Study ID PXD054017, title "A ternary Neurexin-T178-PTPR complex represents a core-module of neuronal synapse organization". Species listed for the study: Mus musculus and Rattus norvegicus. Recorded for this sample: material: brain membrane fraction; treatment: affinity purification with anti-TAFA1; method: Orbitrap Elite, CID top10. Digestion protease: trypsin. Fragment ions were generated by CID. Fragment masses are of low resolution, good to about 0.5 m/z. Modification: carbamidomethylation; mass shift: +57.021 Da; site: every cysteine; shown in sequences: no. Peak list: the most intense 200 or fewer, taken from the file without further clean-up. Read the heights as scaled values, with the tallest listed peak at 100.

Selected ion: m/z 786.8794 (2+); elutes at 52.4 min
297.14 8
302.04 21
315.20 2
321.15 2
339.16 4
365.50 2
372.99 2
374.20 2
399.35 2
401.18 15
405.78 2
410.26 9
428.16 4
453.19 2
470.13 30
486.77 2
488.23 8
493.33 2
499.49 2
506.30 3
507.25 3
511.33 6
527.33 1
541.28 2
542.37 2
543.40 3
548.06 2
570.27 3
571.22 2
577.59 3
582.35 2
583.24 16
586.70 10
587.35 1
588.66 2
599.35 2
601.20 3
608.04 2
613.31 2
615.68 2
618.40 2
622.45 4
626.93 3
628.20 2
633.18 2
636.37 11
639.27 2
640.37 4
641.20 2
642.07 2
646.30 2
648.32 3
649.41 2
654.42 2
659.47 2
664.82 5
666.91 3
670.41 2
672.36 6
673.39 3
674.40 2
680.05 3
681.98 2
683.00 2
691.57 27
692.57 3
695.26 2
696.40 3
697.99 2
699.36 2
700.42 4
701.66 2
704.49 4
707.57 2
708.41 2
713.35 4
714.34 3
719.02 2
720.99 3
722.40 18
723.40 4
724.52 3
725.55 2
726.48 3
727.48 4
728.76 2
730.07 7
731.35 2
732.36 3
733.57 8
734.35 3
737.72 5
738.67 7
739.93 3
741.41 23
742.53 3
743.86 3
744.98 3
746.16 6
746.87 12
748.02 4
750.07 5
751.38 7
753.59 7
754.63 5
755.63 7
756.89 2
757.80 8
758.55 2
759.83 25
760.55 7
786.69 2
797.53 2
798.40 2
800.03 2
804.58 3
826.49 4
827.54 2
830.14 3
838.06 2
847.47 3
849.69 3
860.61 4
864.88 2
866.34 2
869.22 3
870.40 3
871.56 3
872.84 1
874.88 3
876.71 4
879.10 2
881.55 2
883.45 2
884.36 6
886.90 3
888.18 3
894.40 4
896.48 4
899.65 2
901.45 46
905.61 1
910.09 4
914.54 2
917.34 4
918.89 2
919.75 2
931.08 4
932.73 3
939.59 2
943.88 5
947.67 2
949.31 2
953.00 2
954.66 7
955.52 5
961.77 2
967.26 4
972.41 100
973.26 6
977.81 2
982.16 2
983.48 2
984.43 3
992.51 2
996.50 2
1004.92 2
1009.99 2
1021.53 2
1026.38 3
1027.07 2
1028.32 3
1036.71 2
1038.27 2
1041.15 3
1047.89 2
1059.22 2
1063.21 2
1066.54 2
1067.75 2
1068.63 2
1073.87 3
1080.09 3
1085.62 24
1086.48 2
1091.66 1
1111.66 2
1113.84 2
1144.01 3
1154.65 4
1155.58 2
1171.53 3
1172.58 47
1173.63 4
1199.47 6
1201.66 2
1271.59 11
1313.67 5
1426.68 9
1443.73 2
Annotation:
y3 +NLK 374.20
y4 +H 511.33
y5 +E 640.37
y6 +T 741.41
y7 +C 901.45
y8 +A 972.41
y9 +I 1085.62
y10 +S 1172.58
y10++ 586.70
y11 +V 1271.59
y11++ 636.37
b2 +(ac)-MQ 302.04
b3 +V 401.18
b4 +S 488.23
b6 +IA 672.36
b10 1199.47
b11 +N 1313.67
b12 +L 1426.68
y4-H2O 493.33
y7-NH3 884.36
y12-H2O++ 691.57
b4-H2O 470.13
b5-H2O 583.24
b6-H2O 654.42
y5 isotope 641.20
b6 isotope 673.39
y6 isotope 742.53
y8 isotope 973.26
y9 isotope 1086.48
y10 isotope 1173.63
Leading candidate: (ac)-MQVSIACTEHNLK
Conf.: near certain
Modified residues: acetylation on the N-terminus | Calculated mass: 1571.7436 Da | Mass error: +0.4 ppm | Backbone bonds with an ion: 11 of 12 | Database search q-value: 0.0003 | Residues the ladder does not order: M1-Q2